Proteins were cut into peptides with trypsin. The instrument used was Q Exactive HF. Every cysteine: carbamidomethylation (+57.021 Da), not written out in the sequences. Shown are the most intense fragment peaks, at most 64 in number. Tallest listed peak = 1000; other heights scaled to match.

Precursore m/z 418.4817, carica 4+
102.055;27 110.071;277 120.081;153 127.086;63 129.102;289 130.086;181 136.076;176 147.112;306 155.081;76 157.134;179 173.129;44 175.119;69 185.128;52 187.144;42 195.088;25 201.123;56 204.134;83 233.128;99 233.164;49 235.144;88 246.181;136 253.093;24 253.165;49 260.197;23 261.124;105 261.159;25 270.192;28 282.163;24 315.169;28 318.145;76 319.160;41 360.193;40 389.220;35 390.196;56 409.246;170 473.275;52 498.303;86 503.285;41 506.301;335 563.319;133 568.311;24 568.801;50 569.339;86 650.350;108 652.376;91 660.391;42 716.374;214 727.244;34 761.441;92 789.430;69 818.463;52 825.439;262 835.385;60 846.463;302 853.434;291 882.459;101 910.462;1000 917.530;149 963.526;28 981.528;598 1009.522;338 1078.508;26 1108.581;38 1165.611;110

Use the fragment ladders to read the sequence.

Precursor neutral mass is 1669.898 Da (m/z 418.4817, charge state 4+).

For the y series, read from the C-terminus and start from water plus a proton (19.018):
y1 147.112: +128.094 = K
y2 246.181: +99.069 = V
y3 409.246: +163.065 = Y
y4 506.301: +97.055 = P
y5 563.319: +57.018 = G
MH+ exceeds the last y ion by 1107.59, corresponding to unidentified residues

b ladder (N-terminus first), start = proton (1.007):
b2 270.192: +269.185 = a gap consistent with L/I + R
b4 498.303: +228.111 = a gap consistent with D + L/I, or E + V, or M + P
b5 569.339: +71.036 = A
b6 716.374: +147.035 = M(+15.99)
b7 853.434: +137.060 = H
b8 910.462: +57.028 = G
b9 1009.522: +99.060 = V
b10 1108.581: +99.059 = V
b11 1165.611: +57.030 = G

So far the sequence reads <gap 269.185><gap 228.111>AM(+15.99)HGVVGPYVK, with masses in place of the unread parts.

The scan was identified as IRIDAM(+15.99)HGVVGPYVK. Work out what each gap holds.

Gap 269.185 -> IR (269.185)
Gap 228.111 -> ID (228.111)
Total: 1669.897 Da calculated, 1669.898 Da from the precursor.

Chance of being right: 99%
Ions assigned: {"Imm-H": 110.071, "b2-NH3(2+)": 127.086, "y1-H2O": 129.102, "y1-NH3": 130.086, "Imm-Y": 136.076, "y1": 147.112, "GP internal": 155.081, "HG internal": 195.088, "PY-CO internal": 233.128, "y2": 246.181, "b2-NH3": 253.165, "PY internal": 261.124, "b2": 270.192, "y5(2+)": 282.163, "GPY internal": 318.145, "PYV internal": 360.193, "y3": 409.246, "b4": 498.303, "y4": 506.301, "y5": 563.319, "b5": 569.339, "b6-CH4SO": 652.376, "b6": 716.374, "b7-CH4SO": 789.430, "a7": 825.439, "b7": 853.434, "a8": 882.459, "b8": 910.462, "a9": 981.528, "b9": 1009.522, "b10": 1108.581, "b11": 1165.611}
Probably co-isolated: AIFLADGK (2+, m/z 417.74): b2 185.128, y2 204.134, y3 319.160, y4 390.196, y5 503.285, y6 650.350